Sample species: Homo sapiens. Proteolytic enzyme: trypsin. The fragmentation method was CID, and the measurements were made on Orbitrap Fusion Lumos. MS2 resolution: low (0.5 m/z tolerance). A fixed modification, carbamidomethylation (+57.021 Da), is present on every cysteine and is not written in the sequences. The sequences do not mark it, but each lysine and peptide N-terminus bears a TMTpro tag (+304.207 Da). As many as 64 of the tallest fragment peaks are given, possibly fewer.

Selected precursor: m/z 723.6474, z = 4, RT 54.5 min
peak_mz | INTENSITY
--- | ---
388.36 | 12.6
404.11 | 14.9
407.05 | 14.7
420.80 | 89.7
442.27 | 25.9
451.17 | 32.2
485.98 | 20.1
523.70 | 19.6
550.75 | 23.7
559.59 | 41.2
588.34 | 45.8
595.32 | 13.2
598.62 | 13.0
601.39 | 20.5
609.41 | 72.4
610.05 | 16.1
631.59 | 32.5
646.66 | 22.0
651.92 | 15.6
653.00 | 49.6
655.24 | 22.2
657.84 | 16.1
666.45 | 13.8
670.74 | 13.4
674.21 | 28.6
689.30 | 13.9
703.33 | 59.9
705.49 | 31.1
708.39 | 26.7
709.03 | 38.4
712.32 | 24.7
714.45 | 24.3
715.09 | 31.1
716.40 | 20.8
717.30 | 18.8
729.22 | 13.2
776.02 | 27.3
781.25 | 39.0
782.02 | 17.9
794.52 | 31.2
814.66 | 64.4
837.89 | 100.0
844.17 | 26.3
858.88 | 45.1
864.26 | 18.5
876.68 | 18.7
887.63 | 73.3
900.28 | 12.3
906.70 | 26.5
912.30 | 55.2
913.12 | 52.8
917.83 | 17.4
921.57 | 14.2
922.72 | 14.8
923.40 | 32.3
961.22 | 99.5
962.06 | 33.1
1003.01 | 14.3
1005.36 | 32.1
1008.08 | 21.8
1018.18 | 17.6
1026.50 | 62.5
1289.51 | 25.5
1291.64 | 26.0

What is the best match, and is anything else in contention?
FNHHMFVLEQEEYKK
Assignment confidence: near certain

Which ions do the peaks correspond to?
y1 = 451.17 | y2++ = 442.27 | y4++ = 588.34 | y5++ = 653.00 | y7++ = 781.25 | y8++ = 837.89 | y9++ = 887.63 | y10++ = 961.22 | y11++ = 1026.50 | b3 = 703.33 | b4++ = 420.80 | b7++ = 609.41 | b10++ = 794.52 | b11++ = 858.88 | b12++ = 923.40 | b13++ = 1005.36

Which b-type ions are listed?
b3, b4, b7, b10, b11, b12 and b13.

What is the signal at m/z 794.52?
The peak at m/z 794.52 is the ion b10++, which here means the first 10 residues (FNHHMFVLEQ), charge 2+.

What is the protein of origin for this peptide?
Myosin-2 (MYH2, Q9UKX2), residues 492 to 506; it is shared, with other genes numbering 7.

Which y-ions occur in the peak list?
y1, y2, y4, y5, y7, y8, y9, y10 and y11.